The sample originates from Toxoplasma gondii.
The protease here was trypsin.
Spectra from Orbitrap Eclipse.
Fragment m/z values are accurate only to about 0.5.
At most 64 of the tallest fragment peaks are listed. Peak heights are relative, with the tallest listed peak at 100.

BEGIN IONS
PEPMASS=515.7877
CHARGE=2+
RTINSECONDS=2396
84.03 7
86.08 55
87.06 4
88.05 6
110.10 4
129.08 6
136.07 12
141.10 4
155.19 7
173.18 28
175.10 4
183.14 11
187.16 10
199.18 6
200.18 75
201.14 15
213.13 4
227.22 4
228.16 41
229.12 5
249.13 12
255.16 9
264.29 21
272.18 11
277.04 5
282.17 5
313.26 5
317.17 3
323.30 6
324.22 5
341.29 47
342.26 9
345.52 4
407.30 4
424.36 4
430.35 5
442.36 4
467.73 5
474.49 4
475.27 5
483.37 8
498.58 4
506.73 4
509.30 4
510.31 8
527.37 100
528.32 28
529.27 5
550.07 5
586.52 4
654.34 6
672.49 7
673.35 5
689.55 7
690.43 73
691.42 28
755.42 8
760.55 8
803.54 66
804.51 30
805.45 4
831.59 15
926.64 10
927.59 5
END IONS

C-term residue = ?
R, arginine.

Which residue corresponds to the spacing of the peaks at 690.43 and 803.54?
Peak-to-peak difference 113.11; matches leucine or isoleucine (L/I), residue mass 113.08.

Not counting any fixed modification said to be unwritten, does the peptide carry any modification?
No modifications to list.

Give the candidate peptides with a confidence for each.
* NLLYPGTPR: 99%

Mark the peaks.
86.08 imm. L/I | 136.07 imm. Y | 175.10 y1 | 200.18 a2 | 228.16 b2 | 255.16 y2-NH3 or y5-H2O^2+ | 264.29 y5^2+ | 272.18 y2 | 313.26 a3 | 323.30 b3-H2O | 341.29 b3 | 430.35 y4 | 509.30 y5-H2O | 510.31 y5-NH3 | 527.37 y5 | 528.32 y5 isotope | 672.49 y6-H2O | 690.43 y6 | 691.42 y6 isotope | 803.54 y7 | 804.51 y7 isotope